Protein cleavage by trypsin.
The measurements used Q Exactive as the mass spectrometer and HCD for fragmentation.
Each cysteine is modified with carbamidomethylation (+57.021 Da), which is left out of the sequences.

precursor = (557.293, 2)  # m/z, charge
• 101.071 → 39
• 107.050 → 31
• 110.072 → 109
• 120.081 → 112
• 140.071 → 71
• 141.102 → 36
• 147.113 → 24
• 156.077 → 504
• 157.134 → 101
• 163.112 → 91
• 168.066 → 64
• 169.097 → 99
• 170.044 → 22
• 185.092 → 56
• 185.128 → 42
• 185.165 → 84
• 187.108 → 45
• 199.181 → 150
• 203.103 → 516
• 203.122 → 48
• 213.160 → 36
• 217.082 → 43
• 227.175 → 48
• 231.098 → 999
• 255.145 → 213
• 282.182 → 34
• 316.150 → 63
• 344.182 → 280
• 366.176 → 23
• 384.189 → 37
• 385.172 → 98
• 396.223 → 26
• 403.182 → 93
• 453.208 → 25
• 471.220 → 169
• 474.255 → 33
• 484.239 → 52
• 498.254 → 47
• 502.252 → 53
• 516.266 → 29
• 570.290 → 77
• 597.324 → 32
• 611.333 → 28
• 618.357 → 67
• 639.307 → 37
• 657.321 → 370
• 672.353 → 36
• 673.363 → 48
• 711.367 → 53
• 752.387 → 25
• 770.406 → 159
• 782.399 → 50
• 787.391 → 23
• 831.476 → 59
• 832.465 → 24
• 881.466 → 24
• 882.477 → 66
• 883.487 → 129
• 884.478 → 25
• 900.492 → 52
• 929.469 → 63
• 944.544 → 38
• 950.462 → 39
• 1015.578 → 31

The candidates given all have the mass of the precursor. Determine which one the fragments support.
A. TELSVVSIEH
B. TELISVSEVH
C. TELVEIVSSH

B

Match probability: 99%
Identified fragments: 231.098 is b2; 203.103 is a2; 156.077 is y1; 657.321 is y6; 344.182 is b3; 255.145 is y2; 471.220 is y4; 770.406 is y7; 199.181 is internal-LI-CO; 883.487 is y8; 110.072 is Imm-H; 169.097 is internal-SV-H2O; 403.182 is internal-SVSE; 570.290 is y5; 316.150 is internal-VSE; 227.175 is internal-LI; 187.108 is internal-SV; 217.082 is internal-SE; 384.189 is y3; 639.307 is y6-H2O; 453.208 is y4-H2O; 366.176 is y3-H2O